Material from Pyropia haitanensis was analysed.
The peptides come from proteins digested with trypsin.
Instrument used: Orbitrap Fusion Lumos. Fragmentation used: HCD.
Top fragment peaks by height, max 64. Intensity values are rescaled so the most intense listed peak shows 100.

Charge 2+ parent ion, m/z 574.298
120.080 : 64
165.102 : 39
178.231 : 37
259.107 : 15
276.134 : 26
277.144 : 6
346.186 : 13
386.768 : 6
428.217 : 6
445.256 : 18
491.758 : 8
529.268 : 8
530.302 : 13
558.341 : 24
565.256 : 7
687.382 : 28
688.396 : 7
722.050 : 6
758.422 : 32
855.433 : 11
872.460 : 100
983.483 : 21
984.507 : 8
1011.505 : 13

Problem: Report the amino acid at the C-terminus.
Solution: R = arginine.

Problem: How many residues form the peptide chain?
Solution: It has 10 residues.

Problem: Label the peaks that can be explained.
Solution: y3 (346.186); y4 (445.256); y5 (558.341); y6 (687.382); y7 (758.422); y8 (872.460); b2 (276.134); y8-NH3 (855.433); y9-H2O++ (491.758); b2-NH3 (259.107); internal-NAEL (428.217); Imm-F (120.080)

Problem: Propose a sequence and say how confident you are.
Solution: FQNAELVNGR
ID confidence: 99%
Alternative assignments: none in contention

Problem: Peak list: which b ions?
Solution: b2.

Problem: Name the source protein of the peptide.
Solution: Light-harvesting protein (J9V789, Pyropia yezoensis), residues 176 to 185.

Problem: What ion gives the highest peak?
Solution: Identity of m/z 872.460: y8 - the last 8 residues (NAELVNGR), charge 1+.